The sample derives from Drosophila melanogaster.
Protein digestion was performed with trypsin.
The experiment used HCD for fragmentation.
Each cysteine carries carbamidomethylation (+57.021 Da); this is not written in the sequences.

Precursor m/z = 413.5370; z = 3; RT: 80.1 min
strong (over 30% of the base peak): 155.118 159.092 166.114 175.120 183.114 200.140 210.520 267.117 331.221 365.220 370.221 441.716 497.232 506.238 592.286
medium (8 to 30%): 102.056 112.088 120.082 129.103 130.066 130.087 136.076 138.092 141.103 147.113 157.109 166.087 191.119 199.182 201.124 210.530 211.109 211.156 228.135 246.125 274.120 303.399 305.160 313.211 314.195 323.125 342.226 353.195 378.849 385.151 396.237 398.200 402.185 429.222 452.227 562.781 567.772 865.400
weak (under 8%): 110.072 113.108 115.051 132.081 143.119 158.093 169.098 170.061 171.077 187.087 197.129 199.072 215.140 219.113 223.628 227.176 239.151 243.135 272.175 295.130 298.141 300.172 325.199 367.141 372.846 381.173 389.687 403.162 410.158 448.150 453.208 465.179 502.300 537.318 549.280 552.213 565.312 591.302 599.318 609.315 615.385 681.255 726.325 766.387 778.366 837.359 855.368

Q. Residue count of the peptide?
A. It contains 9 residues.

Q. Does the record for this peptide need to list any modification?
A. Modifications to report: none.

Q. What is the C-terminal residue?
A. It is arginine (R).

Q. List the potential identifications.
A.
#1 NLESWYDRR (99%)

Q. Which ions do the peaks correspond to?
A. 200.140 a2; 441.716 y6^2+; 506.238 y7^2+; 166.114 y2^2+; 497.232 y7-H2O^2+; 175.120 y1; 331.221 y2; 159.092 imm W; 592.286 y4-NH3; 398.200 y5^2+; 136.076 imm Y; 305.160 y4^2+; 211.109 b2-NH3; 562.781 y8^2+; 112.088 imm R-NH3; 102.056 imm E; 246.125 int(SW-CO); 429.222 y3-NH3; 274.120 int(SW); 228.135 b2; 314.195 y2-NH3; 313.211 y2-H2O; 157.109 y1-H2O; 385.151 int(ESW-H2O); 865.400 y6-NH3; 778.366 y5-NH3; 215.140 int(LE-CO); 591.302 y4-H2O; 243.135 int(LE); 389.687 y5-NH3^2+; 158.093 y1-NH3; 609.315 y4; 465.179 int(WYD); 552.213 int(SWYD); 403.162 int(ESW); 223.628 y3^2+

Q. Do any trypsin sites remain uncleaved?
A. Missed sites: 1, after R8.

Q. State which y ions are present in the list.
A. y1, y2, y3, y4, y5, y6, y7 and y8.

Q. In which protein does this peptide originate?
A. NADH dehydrogenase [ubiquinone] 1 beta subcomplex subunit 9 (ND-B22, Q9VJZ4), residues 25 to 33.